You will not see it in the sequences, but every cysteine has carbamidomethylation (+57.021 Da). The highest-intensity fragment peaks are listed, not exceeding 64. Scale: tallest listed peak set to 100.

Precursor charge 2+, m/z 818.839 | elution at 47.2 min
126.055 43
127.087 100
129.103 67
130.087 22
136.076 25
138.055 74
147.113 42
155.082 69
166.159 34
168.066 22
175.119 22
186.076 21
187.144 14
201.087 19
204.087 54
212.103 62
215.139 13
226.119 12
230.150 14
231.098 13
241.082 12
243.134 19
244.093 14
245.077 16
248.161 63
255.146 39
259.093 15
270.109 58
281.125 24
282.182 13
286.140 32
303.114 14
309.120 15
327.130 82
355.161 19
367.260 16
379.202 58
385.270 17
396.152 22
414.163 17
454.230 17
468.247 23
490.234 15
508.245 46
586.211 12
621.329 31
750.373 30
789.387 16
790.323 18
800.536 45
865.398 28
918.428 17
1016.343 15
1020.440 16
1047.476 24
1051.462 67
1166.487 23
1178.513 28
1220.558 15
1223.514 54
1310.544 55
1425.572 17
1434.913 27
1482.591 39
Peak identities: 147.11 = y1 +K, 248.16 = y2 +T, 379.20 = y3 +M, 508.25 = y4 +E, 621.33 = y5 +L, 750.37 = y6 +E, 865.40 = y7 +D, 1051.46 = y9 +GE, 1166.49 = y10 +D, 1223.51 = y11 +G, 1310.54 = y12 +S, 1425.57 = y13 +D, 1482.59 = y14 +G, 790.32 = y15++ +P, 155.08 = b2 +GP, 212.10 = b3 +G, 327.13 = b4 +D, 414.16 = b5 +S, 586.21 = b7 +GD, 1016.34 = b11, 129.10 = y1-H2O, 130.09 = y1-NH3, 230.15 = y2-H2O, 490.23 = y4-H2O, 309.12 = b4-H2O, 396.15 = b5-H2O, 127.09 = a2, 215.14 = int EL-CO, 243.13 = int EL, 245.08 = int ED, 270.11 = int PGD
ID: GPGDSGDGEDELEMTK (99%)
Calculated monoisotopic mass: 1635.6570 Da
Share of listed intensity explained: 60%
Backbone bonds with an ion: 14 of 15
Precursor neutral mass: 1635.663 Da
Residues the ladder does not order: G8-E9

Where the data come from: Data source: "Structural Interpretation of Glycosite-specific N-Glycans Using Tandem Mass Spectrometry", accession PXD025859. The sample: organism: Mus musculus; material: brain; treatment: sialidase. Cleaved with trypsin. Acquisition: HCD on Orbitrap Fusion Lumos.